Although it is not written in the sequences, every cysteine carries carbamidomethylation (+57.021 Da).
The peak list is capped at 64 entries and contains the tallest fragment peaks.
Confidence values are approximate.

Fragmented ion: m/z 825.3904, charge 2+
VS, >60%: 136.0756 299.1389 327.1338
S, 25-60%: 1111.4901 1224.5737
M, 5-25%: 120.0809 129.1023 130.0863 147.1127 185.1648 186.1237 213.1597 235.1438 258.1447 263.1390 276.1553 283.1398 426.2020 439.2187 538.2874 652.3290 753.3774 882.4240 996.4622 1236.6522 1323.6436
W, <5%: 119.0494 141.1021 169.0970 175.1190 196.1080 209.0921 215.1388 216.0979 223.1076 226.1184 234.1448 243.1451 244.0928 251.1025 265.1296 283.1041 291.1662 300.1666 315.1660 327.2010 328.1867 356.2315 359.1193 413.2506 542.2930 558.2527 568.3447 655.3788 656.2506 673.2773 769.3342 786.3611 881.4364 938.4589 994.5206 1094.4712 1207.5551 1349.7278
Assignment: YYVLN(deam)NETNVYEK (strong, 95%)
Calculated monoisotopic mass: 1648.7621 Da; Backbone bonds with an ion: 11 of 12; Protein: Lipoprotein (Cthe_1098, A3DEF1); Protein's organism: Acetivibrio thermocellus; Observed mass: 1648.766 Da
Ion assignments: y1-H2O 129.1023 | y1-NH3 130.0863 | imm(Y) 136.0756 | y1 147.1127 | internal VL-CO 185.1648 | internal VL 213.1597 | internal TN 216.0979 | internal YV-CO 235.1438 | internal NE 244.0928 | y2-H2O 258.1447 | internal YV 263.1390 | y2 276.1553 | a2 299.1389 | internal TNV 315.1660 | b2 327.1338 | internal VLN(deam) 328.1867 | internal N(deam)NE 359.1193 | b3 426.2020 | y3 439.2187 | y4 538.2874 | y5 652.3290 | y6 753.3774 | y7 882.4240 | y8 996.4622 | b9-H2O 1094.4712 | y9 1111.4901 | y10-NH3 1207.5551 | y10 1224.5737 | y11 1323.6436

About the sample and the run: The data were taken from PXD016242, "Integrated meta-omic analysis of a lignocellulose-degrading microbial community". Recorded for this sample: organism: SEM1b microbial consortium (Ruminiclostridium thermocellum, Coprothermobacter proteolyticus, Methanothermobacter thermautotrophicus and others); material: cells from culture; medium: spruce cellulose medium; time: 23 h. Proteolysis was carried out with trypsin. Tandem mass spectra were obtained on Q Exactive by means of HCD fragmentation.